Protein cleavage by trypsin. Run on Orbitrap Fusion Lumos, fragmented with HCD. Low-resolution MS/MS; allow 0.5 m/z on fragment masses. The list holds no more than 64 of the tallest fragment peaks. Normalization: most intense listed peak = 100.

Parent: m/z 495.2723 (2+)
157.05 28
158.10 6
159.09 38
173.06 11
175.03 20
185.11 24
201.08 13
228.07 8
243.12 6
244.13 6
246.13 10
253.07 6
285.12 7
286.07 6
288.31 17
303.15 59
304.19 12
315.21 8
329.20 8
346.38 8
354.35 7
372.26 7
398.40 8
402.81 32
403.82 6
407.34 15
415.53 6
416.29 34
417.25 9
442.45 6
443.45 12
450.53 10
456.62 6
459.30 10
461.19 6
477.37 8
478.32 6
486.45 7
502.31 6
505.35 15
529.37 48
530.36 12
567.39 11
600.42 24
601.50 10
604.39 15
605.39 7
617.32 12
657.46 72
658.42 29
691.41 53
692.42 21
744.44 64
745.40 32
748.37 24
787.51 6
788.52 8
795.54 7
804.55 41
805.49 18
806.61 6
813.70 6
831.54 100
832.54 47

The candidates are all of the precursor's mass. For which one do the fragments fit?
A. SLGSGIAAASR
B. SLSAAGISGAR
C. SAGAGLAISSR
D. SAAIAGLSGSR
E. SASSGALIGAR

Candidate E: SASSGALIGAR. Matching b and y ions: 4 for A, 7 for B, 4 for C, 5 for D and 13 for E.

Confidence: very high, 99%
Identified fragments:
m/z 157.05: y1-H2O
m/z 159.09: b2
m/z 175.03: y1
m/z 228.07: b3-H2O
m/z 246.13: y2 or b3
m/z 285.12: y3-H2O
m/z 303.15: y3
m/z 315.21: b4-H2O
m/z 329.20: y7²⁺
m/z 372.26: b5-H2O
m/z 416.29: y4
m/z 417.25: y4 M+1
m/z 461.19: b6
m/z 486.45: precursor-H2O²⁺
m/z 529.37: y5
m/z 530.36: y5 M+1
m/z 600.42: y6
m/z 601.50: y6 M+1
m/z 657.46: y7
m/z 658.42: y7 M+1
m/z 744.44: y8
m/z 745.40: y8 M+1
m/z 787.51: a10
m/z 831.54: y9
m/z 832.54: y9 M+1